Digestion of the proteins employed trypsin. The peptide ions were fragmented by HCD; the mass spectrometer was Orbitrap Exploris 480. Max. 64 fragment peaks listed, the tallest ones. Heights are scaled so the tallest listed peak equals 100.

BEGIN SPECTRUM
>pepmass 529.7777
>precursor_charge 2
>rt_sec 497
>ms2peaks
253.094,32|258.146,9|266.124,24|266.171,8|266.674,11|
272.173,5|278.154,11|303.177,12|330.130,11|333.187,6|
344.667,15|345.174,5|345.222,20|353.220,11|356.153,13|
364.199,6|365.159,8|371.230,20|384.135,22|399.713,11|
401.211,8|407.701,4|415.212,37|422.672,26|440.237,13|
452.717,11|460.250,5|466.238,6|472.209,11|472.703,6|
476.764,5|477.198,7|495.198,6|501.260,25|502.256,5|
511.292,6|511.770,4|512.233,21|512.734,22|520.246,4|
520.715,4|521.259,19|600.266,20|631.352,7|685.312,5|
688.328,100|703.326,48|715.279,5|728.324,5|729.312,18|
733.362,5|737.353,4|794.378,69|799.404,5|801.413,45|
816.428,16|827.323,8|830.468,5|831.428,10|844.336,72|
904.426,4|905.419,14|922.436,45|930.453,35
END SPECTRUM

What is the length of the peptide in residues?
Residue count: 9.

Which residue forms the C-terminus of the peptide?
That is arginine (R).

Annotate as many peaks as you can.
333.187 is y3 +SAR, 688.328 is y6 +PEE, 344.667 is y6^2+, 801.413 is y7 +L, 401.211 is y7^2+, 930.453 is y8 +E, 258.146 is b2 +KE, 371.230 is b3 +L, 353.220 is b3-H2O

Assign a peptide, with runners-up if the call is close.
KELPEESAR
ID confidence: 98%